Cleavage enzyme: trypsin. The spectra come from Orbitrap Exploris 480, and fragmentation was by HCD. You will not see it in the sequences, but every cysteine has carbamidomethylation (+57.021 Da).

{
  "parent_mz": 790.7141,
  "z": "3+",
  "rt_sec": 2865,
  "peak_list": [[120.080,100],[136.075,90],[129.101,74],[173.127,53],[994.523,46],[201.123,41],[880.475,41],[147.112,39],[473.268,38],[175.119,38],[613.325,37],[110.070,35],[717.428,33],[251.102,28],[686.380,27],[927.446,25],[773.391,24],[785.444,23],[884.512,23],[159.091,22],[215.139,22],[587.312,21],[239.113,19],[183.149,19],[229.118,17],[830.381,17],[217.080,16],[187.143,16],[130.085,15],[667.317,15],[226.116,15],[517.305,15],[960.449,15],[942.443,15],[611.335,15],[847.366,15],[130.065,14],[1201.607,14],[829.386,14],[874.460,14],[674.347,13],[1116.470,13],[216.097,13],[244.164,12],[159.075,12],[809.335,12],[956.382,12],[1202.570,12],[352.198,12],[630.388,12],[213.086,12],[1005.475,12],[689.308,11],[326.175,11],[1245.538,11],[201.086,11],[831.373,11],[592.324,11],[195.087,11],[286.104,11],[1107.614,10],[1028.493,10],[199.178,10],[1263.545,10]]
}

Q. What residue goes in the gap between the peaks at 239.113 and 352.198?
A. Observed 113.085, residue mass 113.084, matched to leucine or isoleucine (L/I).

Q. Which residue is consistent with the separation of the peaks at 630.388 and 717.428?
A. With a residue mass of 87.032, serine (S) matches the gap of 87.040.

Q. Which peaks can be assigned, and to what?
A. 175.119 = y1, 517.305 = y4, 630.388 = y5, 717.428 = y6, 880.475 = y7, 994.523 = y8, 1107.614 = y9, 239.113 = b2, 352.198 = b3, 667.317 = b6, 830.381 = b7, 1116.470 = b10, 1263.545 = b11, 1245.538 = b11-H2O, 110.070 = immonium H, 120.080 = immonium F, 136.075 = immonium Y

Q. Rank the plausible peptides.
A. THISNNYGDNFLNYSLLTQR
Assignment confidence: 99%

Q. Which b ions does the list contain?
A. b2, b3, b6, b7, b10 and b11.